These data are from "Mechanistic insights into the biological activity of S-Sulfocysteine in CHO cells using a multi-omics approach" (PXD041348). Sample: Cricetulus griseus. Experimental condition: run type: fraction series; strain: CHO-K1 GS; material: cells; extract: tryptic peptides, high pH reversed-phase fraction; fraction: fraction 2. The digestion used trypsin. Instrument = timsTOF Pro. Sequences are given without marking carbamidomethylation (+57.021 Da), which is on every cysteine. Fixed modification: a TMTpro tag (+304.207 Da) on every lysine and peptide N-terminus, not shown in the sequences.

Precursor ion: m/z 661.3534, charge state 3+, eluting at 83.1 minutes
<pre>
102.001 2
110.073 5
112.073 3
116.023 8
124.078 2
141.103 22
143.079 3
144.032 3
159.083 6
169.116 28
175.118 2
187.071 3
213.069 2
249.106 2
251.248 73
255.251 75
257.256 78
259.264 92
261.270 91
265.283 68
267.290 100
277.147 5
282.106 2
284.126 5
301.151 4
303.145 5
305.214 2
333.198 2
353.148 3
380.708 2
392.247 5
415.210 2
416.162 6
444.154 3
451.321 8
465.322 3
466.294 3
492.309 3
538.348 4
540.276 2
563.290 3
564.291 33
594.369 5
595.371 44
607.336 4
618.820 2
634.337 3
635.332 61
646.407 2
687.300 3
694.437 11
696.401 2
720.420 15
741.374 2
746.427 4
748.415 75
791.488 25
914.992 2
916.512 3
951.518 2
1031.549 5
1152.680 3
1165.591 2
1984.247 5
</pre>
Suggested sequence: SGDALPADCPVGSK
Match confidence: 99%
PTMs: only the fixed ones; Molecular formula: C72[13C]14H142N18[15N]4O28S; Mass error: -2.6 ppm; Bonds covered: 11 of 13; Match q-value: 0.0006; Observed mass: 1981.038 Da
Explained peaks: {"PAD internal": 284.126, "whole tag": 305.214, "b1": 392.247, "PADC internal": 444.154, "y1": 451.321, "y2": 538.348, "b3": 564.291, "y3": 595.371, "a4": 607.336, "b4": 635.332, "y4": 694.437, "a5": 720.420, "b5": 748.415, "y5": 791.488, "b7": 916.512, "y6": 951.518, "b8": 1031.549}